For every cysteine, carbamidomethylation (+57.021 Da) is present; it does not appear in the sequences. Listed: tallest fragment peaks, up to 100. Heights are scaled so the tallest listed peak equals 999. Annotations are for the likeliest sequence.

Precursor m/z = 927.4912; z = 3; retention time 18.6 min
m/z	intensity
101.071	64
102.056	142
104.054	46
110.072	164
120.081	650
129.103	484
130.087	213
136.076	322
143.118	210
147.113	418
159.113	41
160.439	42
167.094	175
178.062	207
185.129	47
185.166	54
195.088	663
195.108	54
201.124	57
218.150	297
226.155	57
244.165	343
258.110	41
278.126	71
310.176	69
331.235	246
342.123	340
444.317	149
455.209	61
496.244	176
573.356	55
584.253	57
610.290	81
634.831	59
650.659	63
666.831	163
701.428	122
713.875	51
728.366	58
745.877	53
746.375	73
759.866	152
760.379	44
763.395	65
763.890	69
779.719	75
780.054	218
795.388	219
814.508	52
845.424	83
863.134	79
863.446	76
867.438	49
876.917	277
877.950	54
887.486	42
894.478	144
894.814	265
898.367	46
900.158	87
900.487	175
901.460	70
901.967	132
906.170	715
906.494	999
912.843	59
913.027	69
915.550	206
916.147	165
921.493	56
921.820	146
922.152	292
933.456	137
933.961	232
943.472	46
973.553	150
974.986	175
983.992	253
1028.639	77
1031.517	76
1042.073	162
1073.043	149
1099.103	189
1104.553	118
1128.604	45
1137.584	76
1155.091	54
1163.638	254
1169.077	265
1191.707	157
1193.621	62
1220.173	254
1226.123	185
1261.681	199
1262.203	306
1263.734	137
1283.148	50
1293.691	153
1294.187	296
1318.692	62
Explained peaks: 147.113 y1, 218.150 y2, 331.235 y3, 444.317 y4, 573.356 y5, 701.428 y6, 814.508 y7, 915.550 y8, 1028.639 y9, 1191.707 y10, 973.553 y16++, 1042.073 y17++, 1099.103 y18++, 1163.638 y19++, 1220.173 y20++, 1293.691 y21++, 195.088 b2, 342.123 b3, 455.209 b4, 584.253 b5, 610.290 b10++, 666.831 b11++, 759.866 b12++, 795.388 b13++, 876.917 b14++, 933.456 b15++, 983.992 b16++, 1104.553 b18++, 1169.077 b19++, 129.103 y1-H2O, 130.087 y1-NH3, 201.124 y2-NH3, 278.126 b3-CH4SO, 974.986 b16-H2O++, 1031.517 b17-H2O++, 167.094 a2, 921.493 p-H2O+++, 921.820 p-NH3+++, 185.129 int. LA, 258.110 int. QE, 101.071 immonium Q, 102.056 immonium E, 104.054 immonium M, 110.072 immonium H, 136.076 immonium Y, 922.152 p-NH3+++ 13C, 933.961 b15++ 13C, 1294.187 y21++ 13C
Interpretation: GHM(ox)LENHVERLWAYLTIQELLAK, probability 99%
Modifications: oxidation on M3; Calculated monoisotopic mass: 2779.4480 Da; Error: +1.4 ppm; Intensity explained: 54%; Cleavages seen: 19 of 22; Organism: Homo sapiens

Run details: Sample: Homo sapiens. The digest was prepared with trypsin. Fragmentation = HCD.